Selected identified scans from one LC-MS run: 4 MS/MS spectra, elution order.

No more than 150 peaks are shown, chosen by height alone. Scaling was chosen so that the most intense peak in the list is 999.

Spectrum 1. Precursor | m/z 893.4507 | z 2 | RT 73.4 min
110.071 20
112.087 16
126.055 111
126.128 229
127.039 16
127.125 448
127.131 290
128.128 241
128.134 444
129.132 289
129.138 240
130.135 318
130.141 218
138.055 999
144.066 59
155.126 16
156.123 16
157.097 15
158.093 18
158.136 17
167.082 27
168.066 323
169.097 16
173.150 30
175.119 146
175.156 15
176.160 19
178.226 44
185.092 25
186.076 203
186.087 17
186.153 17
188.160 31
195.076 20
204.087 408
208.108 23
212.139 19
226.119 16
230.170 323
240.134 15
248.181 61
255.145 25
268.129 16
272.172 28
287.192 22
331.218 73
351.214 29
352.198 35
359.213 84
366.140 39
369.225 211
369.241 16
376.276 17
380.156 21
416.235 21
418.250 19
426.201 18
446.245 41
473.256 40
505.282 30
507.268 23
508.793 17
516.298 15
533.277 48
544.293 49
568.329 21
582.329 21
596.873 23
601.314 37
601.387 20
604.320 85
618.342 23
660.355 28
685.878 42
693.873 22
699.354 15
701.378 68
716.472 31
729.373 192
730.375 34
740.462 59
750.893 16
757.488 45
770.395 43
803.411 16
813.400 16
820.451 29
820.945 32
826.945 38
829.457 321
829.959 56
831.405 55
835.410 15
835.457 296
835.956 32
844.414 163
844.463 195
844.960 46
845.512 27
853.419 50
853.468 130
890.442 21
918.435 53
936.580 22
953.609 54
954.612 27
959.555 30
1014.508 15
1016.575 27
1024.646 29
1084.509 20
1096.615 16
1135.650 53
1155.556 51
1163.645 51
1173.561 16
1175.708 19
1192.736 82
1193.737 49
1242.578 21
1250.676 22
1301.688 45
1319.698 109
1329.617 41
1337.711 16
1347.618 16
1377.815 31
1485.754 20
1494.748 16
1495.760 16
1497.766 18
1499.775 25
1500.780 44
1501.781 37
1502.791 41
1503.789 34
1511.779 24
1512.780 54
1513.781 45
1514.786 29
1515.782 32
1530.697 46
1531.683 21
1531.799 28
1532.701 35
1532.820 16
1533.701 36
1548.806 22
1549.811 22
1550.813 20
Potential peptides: {"[TMT6plex]-EK[TMT6plex]ENGFSS[Phospho]PPR": 0.98}
Modified residues: a TMT 6/10/11-plex tag on the N-terminus, a TMT 6/10/11-plex tag on K2 and phosphorylation on S8; Source protein: DNA topoisomerase 1 (Top1, Q04750); Precursor neutral mass: 1784.887 Da; Order not shown by the fragments: none
Ions assigned: y1+ +R (175.119), y2+ +P (272.172), y3+ +P (369.225), b1+ +[TMT6plex]-E (359.213), b2+ +K[TMT6plex] (716.472), b3+ +E (845.512), b4+ +N (959.555), b5+ +G (1016.575), b5++ (508.793), b6+ +F (1163.645), b6++ (582.329), b7+ +S (1250.676), y1-NH3+ (158.093), y2-NH3+ (255.145), y3-H2O+ (351.214), y3-NH3+ (352.198), y7-H3PO4+ (729.373), b8-H3PO4+ (1319.698), b8-H3PO4++ (660.355), a1+ (331.218), a6+ (1135.650), prec-H3PO4++ (844.463), imm R-NH3 (112.087), intact tag (230.170), reporter (126.128), reporter (127.125), reporter (127.131), reporter (128.128), reporter (128.134), reporter (129.132), reporter (129.138), reporter (130.135), reporter (130.141), y7-H3PO4+ M+1 (730.375), prec-H3PO4++ M+1 (844.960)

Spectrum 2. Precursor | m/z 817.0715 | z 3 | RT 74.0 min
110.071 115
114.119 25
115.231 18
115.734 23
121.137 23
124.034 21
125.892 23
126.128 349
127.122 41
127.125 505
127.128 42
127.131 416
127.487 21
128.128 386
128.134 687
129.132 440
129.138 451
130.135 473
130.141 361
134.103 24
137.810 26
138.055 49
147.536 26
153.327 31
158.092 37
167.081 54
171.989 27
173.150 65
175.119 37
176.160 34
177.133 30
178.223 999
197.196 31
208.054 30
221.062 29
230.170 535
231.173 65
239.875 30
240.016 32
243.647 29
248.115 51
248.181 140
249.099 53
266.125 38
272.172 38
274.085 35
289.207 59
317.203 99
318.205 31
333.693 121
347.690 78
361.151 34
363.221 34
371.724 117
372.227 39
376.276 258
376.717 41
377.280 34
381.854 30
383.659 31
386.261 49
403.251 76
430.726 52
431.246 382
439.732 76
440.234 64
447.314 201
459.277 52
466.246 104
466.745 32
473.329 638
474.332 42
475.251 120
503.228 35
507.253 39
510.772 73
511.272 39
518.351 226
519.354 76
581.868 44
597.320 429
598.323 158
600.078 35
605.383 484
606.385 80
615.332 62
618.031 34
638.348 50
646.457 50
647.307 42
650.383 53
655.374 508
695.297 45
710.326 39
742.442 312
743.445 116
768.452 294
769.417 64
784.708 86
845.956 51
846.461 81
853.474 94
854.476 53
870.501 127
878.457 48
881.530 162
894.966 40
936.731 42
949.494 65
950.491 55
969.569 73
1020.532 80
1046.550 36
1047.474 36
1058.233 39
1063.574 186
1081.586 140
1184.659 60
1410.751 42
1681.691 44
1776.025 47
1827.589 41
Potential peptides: {"[TMT6plex]-SNPS[Phospho]PPSAAM[Oxidation]GSAVQHSAAK[TMT6plex]": 0.95}
Modified residues: a TMT 6/10/11-plex tag on the N-terminus, phosphorylation on S4, oxidation on M10 and a TMT 6/10/11-plex tag on K20; Source protein: Nuclear pore complex protein Nup214 (Nup214, Q80U93); Precursor neutral mass: 2448.193 Da; Order not shown by the fragments: P3-S4, P5-A8, A9-M10, G11-A13
Ions assigned: y1+ +K[TMT6plex] (376.276), y2+ +A (447.314), y3+ +A (518.351), y4+ +S (605.383), y5+ +H (742.442), y5++ (371.724), y6+ +Q (870.501), y7+ +V (969.569), y10+ +GSA (1184.659), b1+ +[TMT6plex]-S (317.203), b2+ +N (431.246), b4+ +PS[Phospho] (695.297), b8+ (1047.474), y6-NH3+ (853.474), b4-H3PO4+ (597.320), b7-H3PO4+ (878.457), b8-H3PO4+ (949.494), b9-H3PO4+ (1020.532), a1+ (289.207), a2+ (403.251), imm H (110.071), intact tag (230.170), reporter (126.128), reporter (127.122), reporter (127.125), reporter (127.128), reporter (127.131), reporter (128.128), reporter (128.134), reporter (129.132), reporter (129.138), reporter (130.135), reporter (130.141), intact tag M+1 (231.173), b1+ M+1 (318.205), y5++ M+1 (372.227), y1+ M+1 (377.280), y3+ M+1 (519.354), b4-H3PO4+ M+1 (598.323), y4+ M+1 (606.385), y5+ M+1 (743.445), y6-NH3+ M+1 (854.476), b8-H3PO4+ M+1 (950.491)

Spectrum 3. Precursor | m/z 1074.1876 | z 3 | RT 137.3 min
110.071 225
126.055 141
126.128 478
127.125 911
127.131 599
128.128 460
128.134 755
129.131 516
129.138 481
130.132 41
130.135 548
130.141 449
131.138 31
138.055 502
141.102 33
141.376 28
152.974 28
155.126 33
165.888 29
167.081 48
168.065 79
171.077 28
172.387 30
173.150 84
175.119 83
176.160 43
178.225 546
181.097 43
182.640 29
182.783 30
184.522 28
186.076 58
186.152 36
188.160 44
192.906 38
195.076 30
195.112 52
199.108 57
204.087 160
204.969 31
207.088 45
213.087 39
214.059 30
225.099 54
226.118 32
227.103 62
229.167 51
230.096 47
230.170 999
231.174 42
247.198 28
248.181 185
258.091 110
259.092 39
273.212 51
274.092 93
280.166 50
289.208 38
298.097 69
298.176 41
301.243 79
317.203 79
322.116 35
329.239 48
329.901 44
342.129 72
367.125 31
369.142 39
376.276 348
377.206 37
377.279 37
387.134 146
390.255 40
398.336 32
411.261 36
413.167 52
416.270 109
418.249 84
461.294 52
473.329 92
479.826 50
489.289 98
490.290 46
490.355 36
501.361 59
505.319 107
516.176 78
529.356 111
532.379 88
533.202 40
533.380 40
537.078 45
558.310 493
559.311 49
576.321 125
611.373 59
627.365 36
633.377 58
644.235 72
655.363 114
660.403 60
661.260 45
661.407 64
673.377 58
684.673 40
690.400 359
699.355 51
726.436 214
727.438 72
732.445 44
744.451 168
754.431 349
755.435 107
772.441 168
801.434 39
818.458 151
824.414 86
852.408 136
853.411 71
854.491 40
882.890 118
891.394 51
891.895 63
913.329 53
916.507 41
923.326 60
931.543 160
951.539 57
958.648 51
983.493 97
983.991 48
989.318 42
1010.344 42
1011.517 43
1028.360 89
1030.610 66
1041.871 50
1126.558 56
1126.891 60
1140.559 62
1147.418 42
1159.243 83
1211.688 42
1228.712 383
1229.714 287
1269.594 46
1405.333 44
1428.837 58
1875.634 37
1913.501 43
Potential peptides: {"[TMT6plex]-STAS[Phospho]PVPC[Carbamidomethyl]EEQC[Carbamidomethyl]HSLPTVLQGQEK[TMT6plex]": 0.98}
Modified residues: a TMT 6/10/11-plex tag on the N-terminus, phosphorylation on S4, carbamidomethylation on C8, carbamidomethylation on C12 and a TMT 6/10/11-plex tag on K24; Source protein: Junction-mediating and -regulatory protein (Jmy, Q9QXM1); Precursor neutral mass: 3219.541 Da; Order not shown by the fragments: S4-V6, P7-H13, S14-L15, P16-T17
Ions assigned: y1+ +K[TMT6plex] (376.276), y2+ +E (505.319), y3+ +Q (633.377), y4+ +G (690.400), y5+ +Q (818.458), y6+ +L (931.543), y7+ +V (1030.610), y9+ +PT (1228.712), y11+ +SL (1428.837), b1+ +[TMT6plex]-S (317.203), b2+ +T (418.249), b3+ +A (489.289), b6+ +S[Phospho]PV (852.408), y4-NH3+ (673.377), y5-NH3+ (801.434), y9-NH3+ (1211.688), y15-NH3++ (983.493), b4-H3PO4+ (558.310), b5-H3PO4+ (655.363), b6-H3PO4+ (754.431), b8-H3PO4+ (1011.517), b9-H3PO4+ (1140.559), b10-H3PO4+ (1269.594), b14-H3PO4++ (891.394), a1+ (289.208), a2+ (390.255), a3+ (461.294), a6+ (824.414), SLP-H2O internal (280.166), SLP internal (298.176), PC[Carbamidomethyl]E internal (387.134), LPTV internal (411.261), PC[Carbamidomethyl]EE internal (516.176), PC[Carbamidomethyl]EEQ internal (644.235), imm H (110.071), intact tag (230.170), reporter (126.128), reporter (127.125), reporter (127.131), reporter (128.128), reporter (128.134), reporter (129.131), reporter (129.138), reporter (130.132), reporter (130.135), reporter (130.141), reporter (131.138), intact tag M+1 (231.174), y1+ M+1 (377.279), b3+ M+1 (490.290), b4-H3PO4+ M+1 (559.311), b6-H3PO4+ M+1 (755.435), b6+ M+1 (853.411), b14-H3PO4++ M+1 (891.895), y15-NH3++ M+1 (983.991), y9+ M+1 (1229.714)

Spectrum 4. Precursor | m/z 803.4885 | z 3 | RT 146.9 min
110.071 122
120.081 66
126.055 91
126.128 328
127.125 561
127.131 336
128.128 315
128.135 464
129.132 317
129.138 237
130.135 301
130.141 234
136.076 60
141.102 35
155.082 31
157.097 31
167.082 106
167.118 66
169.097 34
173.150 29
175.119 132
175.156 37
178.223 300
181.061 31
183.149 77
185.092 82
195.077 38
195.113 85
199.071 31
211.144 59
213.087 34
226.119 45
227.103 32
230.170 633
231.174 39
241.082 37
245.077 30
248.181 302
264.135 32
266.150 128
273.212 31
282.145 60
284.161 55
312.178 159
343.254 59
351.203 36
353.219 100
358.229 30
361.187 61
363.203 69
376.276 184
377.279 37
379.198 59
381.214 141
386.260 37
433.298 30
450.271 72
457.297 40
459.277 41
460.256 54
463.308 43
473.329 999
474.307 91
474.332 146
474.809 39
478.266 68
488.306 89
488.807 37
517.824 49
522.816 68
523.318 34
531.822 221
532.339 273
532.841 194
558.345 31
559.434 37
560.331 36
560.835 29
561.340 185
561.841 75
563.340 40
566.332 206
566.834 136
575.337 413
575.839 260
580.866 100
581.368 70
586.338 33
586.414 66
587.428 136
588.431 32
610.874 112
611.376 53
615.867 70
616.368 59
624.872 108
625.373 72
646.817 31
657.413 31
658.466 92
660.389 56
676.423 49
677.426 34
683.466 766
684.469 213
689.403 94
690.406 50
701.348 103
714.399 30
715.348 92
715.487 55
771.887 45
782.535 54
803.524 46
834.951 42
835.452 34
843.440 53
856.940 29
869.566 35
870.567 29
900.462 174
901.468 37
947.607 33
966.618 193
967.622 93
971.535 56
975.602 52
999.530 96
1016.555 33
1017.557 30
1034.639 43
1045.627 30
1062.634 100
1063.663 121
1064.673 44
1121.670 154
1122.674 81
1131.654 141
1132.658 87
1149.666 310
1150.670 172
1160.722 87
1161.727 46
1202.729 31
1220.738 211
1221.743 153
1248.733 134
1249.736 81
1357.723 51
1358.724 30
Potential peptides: {"[TMT6plex]-K[TMT6plex]AGPYSSVPPPSVPLPK[TMT6plex]": 0.99}
Modified residues: a TMT 6/10/11-plex tag on the N-terminus, a TMT 6/10/11-plex tag on K1 and a TMT 6/10/11-plex tag on K17; Source protein: Nucleolar and coiled-body phosphoprotein 1 (Nolc1, E9Q5C9); Precursor neutral mass: 2407.444 Da; Order not shown by the fragments: P4-Y5
Ions assigned: y1+ +K[TMT6plex] (376.276), y2+ +P (473.329), y3+ +L (586.414), y4+ +P (683.466), y5+ +V (782.535), y6+ +S (869.566), y7+ +P (966.618), y8+ +P (1063.663), y8++ (532.339), y9+ +P (1160.722), y9++ (580.866), b1+ +[TMT6plex]-K[TMT6plex] (587.428), b2+ +A (658.466), b3+ +G (715.487), b5+ +PY (975.602), b5++ (488.306), b6+ +S (1062.634), b6++ (531.822), b7+ +S (1149.666), b7++ (575.337), b8+ +V (1248.733), b8++ (624.872), b6-H2O++ (522.816), b7-H2O+ (1131.654), b7-H2O++ (566.332), b8-H2O++ (615.867), a1+ (559.434), a5+ (947.607), a6+ (1034.639), a7+ (1121.670), a8+ (1220.738), GP internal (155.082), PS-CO internal (157.097), PS-H2O internal (167.082), PP-CO internal (167.118), PL-CO internal (183.149), PS internal (185.092), PP internal (195.113), PL internal (211.144), AGP internal (226.119), PPS-H2O internal (264.135), SVP-H2O internal (266.150), PPS internal (282.145), SVP internal (284.161), PPPS internal (379.198), SVPP internal (381.214), PPPSV internal (478.266), imm Y (136.076), intact tag (230.170), reporter (126.128), reporter (127.125), reporter (127.131), reporter (128.128), reporter (128.135), reporter (129.132), reporter (129.138), reporter (130.135), reporter (130.141), intact tag M+1 (231.174), y1+ M+1 (377.279), y2+ M+1 (474.332), b5++ M+1 (488.807), b6-H2O++ M+1 (523.318), y8++ M+1 (532.841), b7-H2O++ M+1 (566.834), b7++ M+1 (575.839), y9++ M+1 (581.368), b1+ M+1 (588.431), b8-H2O++ M+1 (616.368), b8++ M+1 (625.373), y4+ M+1 (684.469), y6+ M+1 (870.567), y7+ M+1 (967.622), y8+ M+1 (1064.673), a7+ M+1 (1122.674), b7-H2O+ M+1 (1132.658), b7+ M+1 (1150.670), y9+ M+1 (1161.727), a8+ M+1 (1221.743), b8+ M+1 (1249.736)

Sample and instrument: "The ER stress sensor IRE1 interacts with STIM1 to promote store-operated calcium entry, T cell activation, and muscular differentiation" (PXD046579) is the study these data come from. Material from Mus musculus was analysed. Sample conditions: strain: mouse embryonic fibroblasts; material: cells; medium: 25 mM glucose medium; extract: Fe-NTA phosphopeptide enrichment; mixed genotypes: IRE1 knockout and IRE1 knockout with IRE1-HA re-expression. Protease for the digest: trypsin. Precursors were fragmented using HCD; instrument: Orbitrap Fusion Lumos.